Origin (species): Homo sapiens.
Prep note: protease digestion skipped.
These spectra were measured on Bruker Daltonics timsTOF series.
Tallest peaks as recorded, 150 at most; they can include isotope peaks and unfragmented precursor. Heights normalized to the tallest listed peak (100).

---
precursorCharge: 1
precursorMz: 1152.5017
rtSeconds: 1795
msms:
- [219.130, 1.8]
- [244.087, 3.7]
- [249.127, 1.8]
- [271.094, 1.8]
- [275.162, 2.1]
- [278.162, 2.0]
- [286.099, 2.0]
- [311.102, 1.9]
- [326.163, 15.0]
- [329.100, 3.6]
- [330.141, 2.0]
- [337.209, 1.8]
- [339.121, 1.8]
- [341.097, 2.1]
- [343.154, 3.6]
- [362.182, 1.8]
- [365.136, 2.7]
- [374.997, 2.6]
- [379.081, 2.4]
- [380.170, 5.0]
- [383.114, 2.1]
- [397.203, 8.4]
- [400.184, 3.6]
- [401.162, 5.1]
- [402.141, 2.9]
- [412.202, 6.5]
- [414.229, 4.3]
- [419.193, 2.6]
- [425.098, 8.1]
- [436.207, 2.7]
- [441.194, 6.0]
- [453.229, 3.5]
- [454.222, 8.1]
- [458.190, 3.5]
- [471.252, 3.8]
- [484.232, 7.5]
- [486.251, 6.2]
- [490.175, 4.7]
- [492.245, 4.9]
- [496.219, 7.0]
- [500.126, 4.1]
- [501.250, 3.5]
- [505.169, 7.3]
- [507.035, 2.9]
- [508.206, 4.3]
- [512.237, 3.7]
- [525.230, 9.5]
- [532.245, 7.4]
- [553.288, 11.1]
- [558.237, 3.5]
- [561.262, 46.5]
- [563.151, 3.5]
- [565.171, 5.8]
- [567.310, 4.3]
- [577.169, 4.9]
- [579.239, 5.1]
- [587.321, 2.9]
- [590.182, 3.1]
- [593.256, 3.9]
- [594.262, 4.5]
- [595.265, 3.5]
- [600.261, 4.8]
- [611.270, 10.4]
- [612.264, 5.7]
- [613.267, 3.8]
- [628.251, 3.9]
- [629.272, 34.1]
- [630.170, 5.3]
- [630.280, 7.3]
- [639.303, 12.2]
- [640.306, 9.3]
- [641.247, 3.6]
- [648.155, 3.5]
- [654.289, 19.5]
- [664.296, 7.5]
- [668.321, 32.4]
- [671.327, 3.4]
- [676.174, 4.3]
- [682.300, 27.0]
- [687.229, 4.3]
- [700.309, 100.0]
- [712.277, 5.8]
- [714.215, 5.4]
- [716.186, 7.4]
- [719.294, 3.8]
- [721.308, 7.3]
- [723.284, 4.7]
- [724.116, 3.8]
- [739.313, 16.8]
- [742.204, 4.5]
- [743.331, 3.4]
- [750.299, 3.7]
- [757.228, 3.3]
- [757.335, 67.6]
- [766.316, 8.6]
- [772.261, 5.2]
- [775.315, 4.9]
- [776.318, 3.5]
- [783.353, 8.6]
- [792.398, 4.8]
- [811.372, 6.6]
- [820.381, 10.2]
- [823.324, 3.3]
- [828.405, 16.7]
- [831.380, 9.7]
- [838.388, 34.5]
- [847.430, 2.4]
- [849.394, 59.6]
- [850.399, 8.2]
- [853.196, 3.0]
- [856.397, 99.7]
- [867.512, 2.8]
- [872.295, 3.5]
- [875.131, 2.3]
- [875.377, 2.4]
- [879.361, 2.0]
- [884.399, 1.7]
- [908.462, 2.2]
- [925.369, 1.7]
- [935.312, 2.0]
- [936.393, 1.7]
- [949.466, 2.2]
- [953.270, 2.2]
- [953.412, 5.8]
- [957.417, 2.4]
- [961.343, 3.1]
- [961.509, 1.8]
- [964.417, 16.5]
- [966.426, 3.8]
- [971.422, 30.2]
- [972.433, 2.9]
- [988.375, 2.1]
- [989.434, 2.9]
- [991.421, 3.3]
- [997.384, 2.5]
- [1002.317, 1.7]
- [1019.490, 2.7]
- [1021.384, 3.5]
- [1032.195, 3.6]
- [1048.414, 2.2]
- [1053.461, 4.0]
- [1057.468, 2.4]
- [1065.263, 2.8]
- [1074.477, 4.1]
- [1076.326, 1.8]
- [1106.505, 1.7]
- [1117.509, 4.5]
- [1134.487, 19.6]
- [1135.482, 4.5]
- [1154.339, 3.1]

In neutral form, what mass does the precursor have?
1151.494 Da, i.e. (m/z − 1.00728) × 1.

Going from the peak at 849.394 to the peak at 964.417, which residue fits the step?
Delta = 115.023; match: aspartate (D) (residue mass 115.027).

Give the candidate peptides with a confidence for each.
STDPLDAGVDY
Estimated probability: 0.99
Lower-ranked matches: none in contention

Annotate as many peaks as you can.
internal DAG (244.087), internal DPL (326.163), internal DAGV (343.154), internal PLDA (397.203), b4 (401.162), internal DPLD (441.194), internal PLDAG (454.222), internal PLDAGV (553.288), b6 (629.272), b6 M+1 (630.280), b7-H2O (682.300), b7 (700.309), b8-H2O (739.313), b8 (757.335), a9 (828.405), y8-H2O (831.380), b9-H2O (838.388), y8 (849.394), y8 M+1 (850.399), b9 (856.397), b10-H2O (953.412), y9 (964.417), b10 (971.422), b10 M+1 (972.433), p-H2O (1134.487), p-H2O M+1 (1135.482)

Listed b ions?
b4, b6, b7, b8, b9 and b10.

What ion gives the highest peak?
You are looking at b7 at m/z 700.309, which corresponds to the first 7 residues (STDPLDA), charge 1+.

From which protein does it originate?
Serine/threonine-protein phosphatase 6 regulatory ankyrin repeat subunit C (ANKRD52, Q8NB46), residues 779 to 789.